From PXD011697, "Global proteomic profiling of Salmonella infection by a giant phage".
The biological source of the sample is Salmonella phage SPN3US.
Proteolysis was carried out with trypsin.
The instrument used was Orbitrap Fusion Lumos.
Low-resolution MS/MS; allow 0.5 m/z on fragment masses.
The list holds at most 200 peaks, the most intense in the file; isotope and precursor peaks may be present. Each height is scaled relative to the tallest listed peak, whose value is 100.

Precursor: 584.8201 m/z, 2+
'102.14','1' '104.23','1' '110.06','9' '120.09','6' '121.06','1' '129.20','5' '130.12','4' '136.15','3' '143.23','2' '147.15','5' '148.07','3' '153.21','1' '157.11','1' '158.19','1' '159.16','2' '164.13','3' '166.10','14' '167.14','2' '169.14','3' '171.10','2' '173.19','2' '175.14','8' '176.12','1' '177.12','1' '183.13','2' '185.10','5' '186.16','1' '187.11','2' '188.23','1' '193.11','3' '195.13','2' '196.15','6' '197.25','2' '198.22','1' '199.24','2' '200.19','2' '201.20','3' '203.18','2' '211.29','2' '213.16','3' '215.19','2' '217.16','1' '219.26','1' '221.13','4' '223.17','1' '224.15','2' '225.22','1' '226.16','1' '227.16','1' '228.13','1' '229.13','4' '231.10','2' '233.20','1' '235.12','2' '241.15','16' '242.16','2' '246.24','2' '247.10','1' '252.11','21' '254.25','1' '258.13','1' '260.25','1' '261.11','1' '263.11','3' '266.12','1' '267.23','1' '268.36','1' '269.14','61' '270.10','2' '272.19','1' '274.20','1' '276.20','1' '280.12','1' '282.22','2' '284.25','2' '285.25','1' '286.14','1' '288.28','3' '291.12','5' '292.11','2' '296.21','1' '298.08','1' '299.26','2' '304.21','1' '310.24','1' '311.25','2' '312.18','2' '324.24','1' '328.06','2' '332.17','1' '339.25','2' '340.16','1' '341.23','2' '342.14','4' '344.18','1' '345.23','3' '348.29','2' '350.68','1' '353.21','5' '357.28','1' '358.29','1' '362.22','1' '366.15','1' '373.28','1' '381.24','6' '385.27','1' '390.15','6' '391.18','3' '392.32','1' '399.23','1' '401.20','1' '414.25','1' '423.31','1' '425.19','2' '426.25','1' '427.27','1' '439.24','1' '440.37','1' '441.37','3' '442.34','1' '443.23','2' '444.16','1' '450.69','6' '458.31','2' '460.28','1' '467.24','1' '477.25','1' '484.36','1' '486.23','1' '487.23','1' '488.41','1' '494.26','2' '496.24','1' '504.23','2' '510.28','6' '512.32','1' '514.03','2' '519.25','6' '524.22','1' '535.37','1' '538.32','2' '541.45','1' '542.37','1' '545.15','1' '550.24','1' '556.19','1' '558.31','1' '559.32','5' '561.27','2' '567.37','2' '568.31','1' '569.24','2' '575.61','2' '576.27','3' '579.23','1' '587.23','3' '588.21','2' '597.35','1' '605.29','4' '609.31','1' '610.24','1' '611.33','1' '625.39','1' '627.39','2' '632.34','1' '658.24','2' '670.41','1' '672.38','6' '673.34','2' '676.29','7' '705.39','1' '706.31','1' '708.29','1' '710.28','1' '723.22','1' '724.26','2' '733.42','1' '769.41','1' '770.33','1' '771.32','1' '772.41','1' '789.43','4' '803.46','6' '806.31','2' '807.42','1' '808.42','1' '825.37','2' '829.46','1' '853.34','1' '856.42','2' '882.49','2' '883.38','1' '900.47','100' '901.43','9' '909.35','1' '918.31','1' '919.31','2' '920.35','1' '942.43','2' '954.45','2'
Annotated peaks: y(1)+ +R = 175.14; y(3)+ +AV = 345.23; y(4)+ +I = 458.31; y(5)+ +T = 559.32; y(6)+ +L = 672.38; y(7)+ +M = 803.46; y(8)+ +P = 900.47; b(2)+ +MH = 269.14; b(2)-NH3+ = 252.11; a(2)+ = 241.15; immonium H = 110.06; y(6)+ isotope = 673.34; y(8)+ isotope = 901.43
Best candidate: MHPMLTIAVR [confident]
PTMs: none; Chemical formula: C51H89N15O12S2; Share of listed intensity explained: 40%; Cleavages seen: 7 of 9; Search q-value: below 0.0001